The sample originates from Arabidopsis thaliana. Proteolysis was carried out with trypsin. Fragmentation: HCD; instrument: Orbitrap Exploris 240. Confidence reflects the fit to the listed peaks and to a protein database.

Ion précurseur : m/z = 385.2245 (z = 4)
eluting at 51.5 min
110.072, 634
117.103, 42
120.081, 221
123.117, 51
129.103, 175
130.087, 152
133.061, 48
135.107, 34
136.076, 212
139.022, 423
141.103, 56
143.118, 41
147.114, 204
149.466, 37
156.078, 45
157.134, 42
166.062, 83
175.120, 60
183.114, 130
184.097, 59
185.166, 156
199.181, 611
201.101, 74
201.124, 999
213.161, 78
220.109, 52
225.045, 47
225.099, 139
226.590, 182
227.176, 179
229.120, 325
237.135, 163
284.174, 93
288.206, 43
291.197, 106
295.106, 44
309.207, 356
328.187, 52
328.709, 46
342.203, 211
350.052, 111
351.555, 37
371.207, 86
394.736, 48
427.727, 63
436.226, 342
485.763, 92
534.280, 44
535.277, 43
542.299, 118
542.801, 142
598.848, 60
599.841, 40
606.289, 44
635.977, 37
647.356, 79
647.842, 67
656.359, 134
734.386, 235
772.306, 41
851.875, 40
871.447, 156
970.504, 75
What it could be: {"LLDLIVHSLYSHK": "firm, 99%"}
Formula: C72H116N18O19 | Monoisotopic mass: 1536.8664 Da | Share of listed intensity explained: 68% | Bond coverage: 10 of 12 | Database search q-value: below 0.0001 | Precursor neutral mass: 1536.869 Da
Peak identities:
110.072 → imm. H
129.103 → y1-18
130.087 → y1-17
136.076 → imm. Y
147.114 → y1
183.114 → int(SL-18)
185.166 → int(IV-28)
199.181 → a2
201.124 → int(SL)
213.161 → int(IV)
225.099 → int(HS)
227.176 → b2
229.120 → int(LD)
237.135 → int(VH)
284.174 → y2
342.203 → b3
371.207 → y3
436.226 → y7^2+
485.763 → y8^2+
542.299 → y9^2+
542.801 → y9^2+ isotope
598.848 → y10^2+
647.356 → y5
647.842 → y11-17^2+
656.359 → y11^2+
734.386 → y6
871.447 → y7
970.504 → y8